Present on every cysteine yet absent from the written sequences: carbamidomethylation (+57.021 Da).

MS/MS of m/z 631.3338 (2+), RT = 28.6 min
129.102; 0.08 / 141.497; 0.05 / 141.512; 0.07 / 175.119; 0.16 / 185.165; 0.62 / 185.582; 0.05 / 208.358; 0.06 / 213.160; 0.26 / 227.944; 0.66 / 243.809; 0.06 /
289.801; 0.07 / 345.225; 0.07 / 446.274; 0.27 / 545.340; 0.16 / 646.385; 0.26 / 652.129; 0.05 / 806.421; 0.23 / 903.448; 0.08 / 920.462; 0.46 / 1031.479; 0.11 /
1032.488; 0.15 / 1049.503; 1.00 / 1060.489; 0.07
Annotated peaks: y1 at 175.119 | a2 at 185.165 | b2 at 213.160 | y3 at 345.225 | y4 at 446.274 | y5 at 545.340 | y6 at 646.385 | y7 at 806.421 | y8 at 920.462 | y9-NH3 at 1032.488 | y9 at 1049.503
Best match: VIENCTVTGIR (very high)
Elemental formula: C52H92N16O18S | Monoisotopic mass: 1260.6496 Da | Error: +2.7 ppm | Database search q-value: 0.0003 | Protein: Sarcosine dehydrogenase, mitochondrial (SARDH, A0A0P6JXI3) | Protein positions: 232-242 | Taxon: Heterocephalus glaber | Precursor neutral mass: 1260.653 Da | Order taken from the database: V1-I2, G9-I10

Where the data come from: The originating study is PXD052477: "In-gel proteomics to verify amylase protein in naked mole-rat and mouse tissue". The study covers Mus musculus and Heterocephalus glaber. Sample details: extract: in-gel tryptic digest. Protein cleavage by trypsin. MS/MS on Orbitrap Exploris 480, fragmentation by HCD.